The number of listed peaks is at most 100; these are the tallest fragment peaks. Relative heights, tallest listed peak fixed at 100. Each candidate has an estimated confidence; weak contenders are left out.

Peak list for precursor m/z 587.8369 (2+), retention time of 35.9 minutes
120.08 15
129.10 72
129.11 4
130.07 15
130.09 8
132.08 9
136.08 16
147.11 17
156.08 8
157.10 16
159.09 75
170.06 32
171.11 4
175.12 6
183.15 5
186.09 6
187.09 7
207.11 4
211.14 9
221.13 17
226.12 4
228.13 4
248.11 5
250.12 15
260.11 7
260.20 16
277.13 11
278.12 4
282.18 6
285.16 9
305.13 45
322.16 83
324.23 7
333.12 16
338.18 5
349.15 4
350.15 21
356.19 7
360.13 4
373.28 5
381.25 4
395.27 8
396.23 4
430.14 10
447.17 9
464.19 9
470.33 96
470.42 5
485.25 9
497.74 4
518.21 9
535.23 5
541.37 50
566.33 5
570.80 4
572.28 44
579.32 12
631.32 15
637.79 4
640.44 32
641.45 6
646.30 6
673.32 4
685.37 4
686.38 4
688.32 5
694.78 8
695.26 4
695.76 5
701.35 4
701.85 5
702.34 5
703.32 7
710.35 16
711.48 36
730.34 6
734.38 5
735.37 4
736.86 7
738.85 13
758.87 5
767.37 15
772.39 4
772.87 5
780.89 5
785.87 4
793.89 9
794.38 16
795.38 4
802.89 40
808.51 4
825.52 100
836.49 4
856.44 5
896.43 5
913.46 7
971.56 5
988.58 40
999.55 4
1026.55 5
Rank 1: WYNAVAPLLK, 0.99
PTMs: none; Chemical formula: C58H87N13O13; Intensity explained: 56%; Bond coverage: 9 of 9; Source protein: Glu/Leu/Phe/Val dehydrogenase (Celly_2037, F0RDU8); Species: Cellulophaga lytica
Marked peaks:
147.11  y1
260.20  y2
373.28  y3
470.33  y4
541.37  y5
640.44  y6
711.48  y7
825.52  y8
988.58  y9
350.15  b2
464.19  b3
535.23  b4
129.10  y1-H2O
130.09  y1-NH3
971.56  y9-NH3
447.17  b3-NH3
518.21  b4-NH3
322.16  a2
579.32  p-NH3^2+
171.11  int. AV
183.15  int. PL-CO
186.09  int. NA
211.14  int. PL
278.12  int. YN
282.18  int. APL
285.16  int. NAV
324.23  int. PLL
356.19  int. NAVA
381.25  int. VAPL
395.27  int. APLL
136.08  imm Y
159.09  imm W

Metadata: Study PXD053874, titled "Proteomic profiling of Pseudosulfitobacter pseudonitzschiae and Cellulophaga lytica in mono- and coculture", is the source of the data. The study covers Cellulophaga lytica and Pseudosulfitobacter pseudonitzschiae. The sample: material: cells from agar colonies; medium: RMAR agar (1.2% agar). Proteolysis was carried out with trypsin. Setup: Orbitrap Exploris 480, HCD.